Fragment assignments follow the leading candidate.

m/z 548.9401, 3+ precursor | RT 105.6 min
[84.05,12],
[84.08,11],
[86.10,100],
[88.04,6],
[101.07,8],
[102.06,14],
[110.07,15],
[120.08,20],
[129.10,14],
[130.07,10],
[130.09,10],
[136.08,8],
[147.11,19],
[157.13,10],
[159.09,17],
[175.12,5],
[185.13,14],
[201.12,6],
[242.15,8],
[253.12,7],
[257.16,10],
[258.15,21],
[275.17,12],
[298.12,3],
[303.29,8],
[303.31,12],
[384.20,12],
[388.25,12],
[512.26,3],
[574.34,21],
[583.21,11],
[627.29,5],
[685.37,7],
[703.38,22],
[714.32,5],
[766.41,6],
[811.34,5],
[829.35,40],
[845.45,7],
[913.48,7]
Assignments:
y1 +K: 147.11
y2 +Q: 275.17
y3 +L: 388.25
y4 +W: 574.34
y5 +E: 703.38
b3 +VFH: 384.20
b5 +GA: 512.26
b6 +D: 627.29
b7 +S: 714.32
b8 +D: 829.35
y1-H2O: 129.10
y1-NH3: 130.09
y2-H2O: 257.16
y2-NH3: 258.15
y5-H2O: 685.37
y7-H2O: 913.48
b8-H2O: 811.34
int(LQ): 242.15
E-H2O immonium: 84.05
K-NH3 immonium: 84.08
L/I immonium: 86.10
D immonium: 88.04
Q immonium: 101.07
E immonium: 102.06
H immonium: 110.07
F immonium: 120.08
W immonium: 159.09
Putative peptide: VFHGADSDIEWLQK
Reliability: very strong, 99%
Other candidates: none in contention
Modifications: none
Monoisotopic mass: 1643.7944 Da
Mass error: +2.5 ppm
Bond coverage: 10 of 13
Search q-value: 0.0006
Source protein: Exosome complex component 10 (Exosc10, P56960)
Protein positions: 364-377
Taxon: Mus musculus
Neutral mass: 1643.798 Da

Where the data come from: Derived from Mus musculus. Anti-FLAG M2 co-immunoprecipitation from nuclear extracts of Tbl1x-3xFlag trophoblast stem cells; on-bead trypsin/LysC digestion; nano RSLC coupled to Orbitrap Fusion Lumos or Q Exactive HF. Sample conditions: strain: TSGFP trophoblast stem cell line; material: trophoblast stem cells; genotype: Tbl1x-3xFlag overexpression; treatment: PD0325901; dose: 3 µM; extract: anti-FLAG co-immunoprecipitation of nuclear extract, on-bead digest; method: Q Exactive HF. The digestion used trypsin. Precursor fragmentation: HCD.